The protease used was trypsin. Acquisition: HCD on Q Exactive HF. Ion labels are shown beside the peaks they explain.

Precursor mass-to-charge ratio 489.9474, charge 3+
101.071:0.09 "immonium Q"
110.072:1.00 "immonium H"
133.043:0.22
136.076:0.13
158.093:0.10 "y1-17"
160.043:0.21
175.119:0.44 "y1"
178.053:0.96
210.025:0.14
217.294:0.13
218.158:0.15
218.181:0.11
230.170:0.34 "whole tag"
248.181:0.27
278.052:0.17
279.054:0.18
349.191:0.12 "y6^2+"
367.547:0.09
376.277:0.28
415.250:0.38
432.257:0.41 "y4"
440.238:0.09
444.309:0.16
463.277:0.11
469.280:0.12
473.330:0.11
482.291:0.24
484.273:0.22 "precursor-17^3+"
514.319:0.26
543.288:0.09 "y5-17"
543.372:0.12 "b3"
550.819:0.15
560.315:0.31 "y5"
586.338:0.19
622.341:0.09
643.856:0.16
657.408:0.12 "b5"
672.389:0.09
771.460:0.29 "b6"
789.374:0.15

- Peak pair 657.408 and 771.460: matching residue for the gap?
  A residue mass of 114.043, that of asparagine (N), matches the observed gap of 114.052.

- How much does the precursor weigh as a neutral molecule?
  (m/z − 1.00728) × 3 = 1466.820 Da.

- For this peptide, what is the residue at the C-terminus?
  Arginine, R.

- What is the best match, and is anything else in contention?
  {"(+229.16)-TLVGGNHQSGIR": "99%"}

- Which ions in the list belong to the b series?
  b3, b5 and b6.

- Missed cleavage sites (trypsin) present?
  The peptide contains none.